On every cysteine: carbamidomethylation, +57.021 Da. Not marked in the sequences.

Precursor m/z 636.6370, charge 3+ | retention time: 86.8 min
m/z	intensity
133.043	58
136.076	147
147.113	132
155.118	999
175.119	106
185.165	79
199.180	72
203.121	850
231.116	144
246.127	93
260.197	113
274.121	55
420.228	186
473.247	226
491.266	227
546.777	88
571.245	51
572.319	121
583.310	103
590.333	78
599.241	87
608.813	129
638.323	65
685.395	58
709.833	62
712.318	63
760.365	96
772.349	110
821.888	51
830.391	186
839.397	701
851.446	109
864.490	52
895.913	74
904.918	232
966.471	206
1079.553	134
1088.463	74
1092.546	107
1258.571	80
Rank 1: VMGTTSDHIDNFVACLK
P(correct): 0.99
Alternatives: none
Mods: only the fixed ones
Molecular formula: C81H130N22O27S2
Calculated mass: 1906.8917 Da
Precursor mass error: -1.3 ppm
Intensity explained: 59%
Bonds covered: 13 of 16
Source protein: Pyridoxal-dependent decarboxylase domain-containing protein 1 (NEMVEDRAFT_v1g222446, A7T539)
Order taken from the database: G3-T4, S6-D7, N11-F12
Ion assignments:
133.04 → Imm-C(cam)
147.11 → y1
203.12 → a2
231.12 → b2
246.13 → internal CL-CO
260.20 → y2
274.12 → internal CL
420.23 → y3
491.27 → y4
590.33 → y5
608.81 → y10++
709.83 → y12++
760.37 → y13++
830.39 → y15-H2O++
839.40 → y15++
851.45 → y7
895.91 → y16-H2O++
904.92 → y16++
966.47 → y8
1079.55 → y9

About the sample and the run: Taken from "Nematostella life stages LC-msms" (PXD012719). The biological source of the sample is Nematostella vectensis. Enzyme: trypsin. Run on Q Exactive, fragmented with HCD.